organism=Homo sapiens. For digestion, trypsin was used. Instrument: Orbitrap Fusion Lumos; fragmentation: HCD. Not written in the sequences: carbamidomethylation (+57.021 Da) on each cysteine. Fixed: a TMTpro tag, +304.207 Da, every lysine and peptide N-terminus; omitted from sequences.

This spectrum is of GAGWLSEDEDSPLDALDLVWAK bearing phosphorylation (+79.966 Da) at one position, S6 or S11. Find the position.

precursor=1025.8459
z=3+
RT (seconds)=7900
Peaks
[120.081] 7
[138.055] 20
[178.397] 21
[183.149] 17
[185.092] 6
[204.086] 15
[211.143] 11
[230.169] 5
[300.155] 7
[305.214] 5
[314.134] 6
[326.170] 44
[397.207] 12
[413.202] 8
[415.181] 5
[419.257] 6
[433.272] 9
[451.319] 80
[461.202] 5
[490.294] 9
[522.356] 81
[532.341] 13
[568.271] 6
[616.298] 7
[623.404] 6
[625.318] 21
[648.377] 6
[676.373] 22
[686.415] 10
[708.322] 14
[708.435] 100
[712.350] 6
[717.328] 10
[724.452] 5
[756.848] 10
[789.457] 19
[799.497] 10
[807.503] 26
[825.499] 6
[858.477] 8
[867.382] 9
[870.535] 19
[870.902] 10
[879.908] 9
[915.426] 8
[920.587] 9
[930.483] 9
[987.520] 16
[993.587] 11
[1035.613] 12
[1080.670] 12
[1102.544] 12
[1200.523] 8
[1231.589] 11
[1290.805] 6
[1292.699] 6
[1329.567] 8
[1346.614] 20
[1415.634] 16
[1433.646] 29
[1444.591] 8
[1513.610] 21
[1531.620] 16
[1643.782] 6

Agreement with b8 at 1200.523, b9 at 1329.567 and b10 at 1444.591 is found for S6 but not for S11. S6 bears the modification, and the peptide is GAGWLS[Phospho]EDEDSPLDALDLVWAK.

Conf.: very high
Fragment ions:
mz,ion
451.319,y1
522.356,y2
708.435,y3
807.503,y4
920.587,y5
1035.613,y6
433.272,b2
490.294,b3
676.373,b4
789.457,b5
1200.523,b8
1329.567,b9
1444.591,b10
1531.620,b11
858.477,b6-H3PO4
987.520,b7-H3PO4
1102.544,b8-H3PO4
1231.589,b9-H3PO4
1346.614,b10-H3PO4
1433.646,b11-H3PO4
1513.610,b11-H2O
1643.782,b13-H3PO4
648.377,a4
183.149,PL-CO internal
185.092,SP internal
211.143,PL internal
300.155,LDA internal
326.170,PLD internal
397.207,PLDA internal
413.202,DSPL internal
415.181,DALD internal
625.318,PLDALD internal
305.214,cleaved tag